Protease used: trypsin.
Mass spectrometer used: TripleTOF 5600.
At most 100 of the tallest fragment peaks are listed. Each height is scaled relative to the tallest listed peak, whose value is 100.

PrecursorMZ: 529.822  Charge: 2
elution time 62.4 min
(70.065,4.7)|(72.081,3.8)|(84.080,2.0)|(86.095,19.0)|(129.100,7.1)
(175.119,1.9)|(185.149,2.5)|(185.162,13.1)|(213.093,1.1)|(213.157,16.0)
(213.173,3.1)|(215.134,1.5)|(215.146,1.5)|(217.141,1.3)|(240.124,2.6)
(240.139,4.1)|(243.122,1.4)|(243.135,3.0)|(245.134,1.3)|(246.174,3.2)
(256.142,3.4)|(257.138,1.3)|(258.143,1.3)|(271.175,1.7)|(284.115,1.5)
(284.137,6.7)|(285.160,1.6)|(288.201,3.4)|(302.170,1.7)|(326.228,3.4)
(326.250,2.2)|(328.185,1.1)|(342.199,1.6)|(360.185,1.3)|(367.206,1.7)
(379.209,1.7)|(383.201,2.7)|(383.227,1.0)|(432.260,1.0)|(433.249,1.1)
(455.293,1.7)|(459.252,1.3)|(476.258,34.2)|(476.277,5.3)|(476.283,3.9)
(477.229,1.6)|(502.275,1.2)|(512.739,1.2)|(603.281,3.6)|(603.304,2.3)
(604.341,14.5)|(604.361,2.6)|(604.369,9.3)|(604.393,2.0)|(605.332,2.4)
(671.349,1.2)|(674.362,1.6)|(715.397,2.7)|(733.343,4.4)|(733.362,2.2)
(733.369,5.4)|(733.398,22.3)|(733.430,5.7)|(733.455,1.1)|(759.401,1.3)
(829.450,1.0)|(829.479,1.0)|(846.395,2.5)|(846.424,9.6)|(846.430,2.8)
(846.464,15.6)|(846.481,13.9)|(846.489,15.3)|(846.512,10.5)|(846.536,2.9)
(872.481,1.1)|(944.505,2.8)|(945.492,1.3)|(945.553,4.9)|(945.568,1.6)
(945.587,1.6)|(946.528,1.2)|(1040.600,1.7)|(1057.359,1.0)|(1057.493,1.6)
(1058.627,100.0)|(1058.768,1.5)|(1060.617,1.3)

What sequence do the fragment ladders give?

The precursor, m/z 529.822 with charge state 2+, has neutral mass 1057.629 Da.

y series, C-terminal end first, starting from the mass of water plus a proton (19.018):
y1 175.119: +156.101 = R
y3 379.209: +204.090 = a mass that would fit F + G
y4 476.258: +97.049 = P
y5 604.361: +128.103 = K
y6 733.398: +129.037 = E
y7 846.481: +113.083 = L/I
y8 945.553: +99.072 = V
Mass difference, last y ion to MH+: 113.08 = L/I

b series, reading in from the N-terminus, initial value a proton (1.007):
b2 213.157: +212.150 = a mass that would fit L/I + V
b3 326.250: +113.093 = L/I
b4 455.293: +129.043 = E

Combined: LVLEKP<gap 204.090>R. These steps give only the mass of each gap. Each L may be isoleucine.

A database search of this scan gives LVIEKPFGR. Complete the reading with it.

- FG: calculated 204.090, observed 204.090
Peptide mass: 1057.628 Da (calculated).

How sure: secure
Fragment matches: imm P (70.065), imm V (72.081), imm K-17 (84.080), imm L/I (86.095), y1 (175.119), a2 (185.162), b2 (213.157), b3 (326.250), VIE internal (342.199), y6^2+ (367.206), y3 (379.209), b4 (455.293), y4-17 (459.252), y4 (476.258), y5 (604.361), y6-18 (715.397), y6 (733.398), y7-17 (829.450), y7 (846.481), y8 (945.553), precursor (1058.627)